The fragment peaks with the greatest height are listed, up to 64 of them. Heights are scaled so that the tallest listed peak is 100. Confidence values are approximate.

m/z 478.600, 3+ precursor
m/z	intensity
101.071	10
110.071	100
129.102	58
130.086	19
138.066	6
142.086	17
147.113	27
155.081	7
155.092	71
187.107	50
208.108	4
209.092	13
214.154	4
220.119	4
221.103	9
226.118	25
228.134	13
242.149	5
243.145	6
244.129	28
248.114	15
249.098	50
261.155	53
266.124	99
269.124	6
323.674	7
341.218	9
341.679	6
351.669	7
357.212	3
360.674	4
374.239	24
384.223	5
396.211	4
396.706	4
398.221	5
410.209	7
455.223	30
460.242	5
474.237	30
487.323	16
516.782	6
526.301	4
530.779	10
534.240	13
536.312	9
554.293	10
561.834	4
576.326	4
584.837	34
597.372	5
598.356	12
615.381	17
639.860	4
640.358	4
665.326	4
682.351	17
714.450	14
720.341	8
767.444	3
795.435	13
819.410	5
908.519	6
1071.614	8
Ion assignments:
147.113,y1 +K
261.155,y2 +N
374.239,y3 +I
487.323,y4 +I
615.381,y5 +Q
714.450,y6 +V
1071.614,y10
536.312,y10^2
584.837,y11^2 +P
266.124,b2 +HQ
534.240,b6
720.341,b7 +K[Carboxymethyl]
360.674,b7^2
819.410,b8 +V
410.209,b8^2
474.237,b9^2 +Q
530.779,b10^2 +I
129.102,y1-H2O
130.086,y1-NH3
243.145,y2-H2O
244.129,y2-NH3
357.212,y3-NH3
598.356,y5-NH3
576.326,y11-NH3^2
640.358,y12-NH3^2
248.114,b2-H2O
249.098,b2-NH3
351.669,b7-H2O^2
155.081,int PG
214.154,int QI-CO
226.118,int QP
228.134,int VQ
242.149,int QI
269.124,int PGGG
341.218,int VQI
455.223,int PGGGK[Carboxymethyl]
554.293,int PGGGK[Carboxymethyl]V
101.071,Q immonium
110.071,H immonium
Assignment: HQPGGGK[Carboxymethyl]VQIINK, favoured, 75% or anything else, outside chance, 25%

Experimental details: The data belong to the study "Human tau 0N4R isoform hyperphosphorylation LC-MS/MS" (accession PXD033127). The sample comes from Homo sapiens. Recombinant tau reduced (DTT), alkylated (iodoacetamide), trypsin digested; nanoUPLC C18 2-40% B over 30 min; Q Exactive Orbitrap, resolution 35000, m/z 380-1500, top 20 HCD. Experimental condition: material: recombinant tau 0N4R protein; genotype: wild type tau; treatment: PKA then SAPK4 phosphorylation. Proteins were subjected to digestion with trypsin. The peptides were measured on Q Exactive.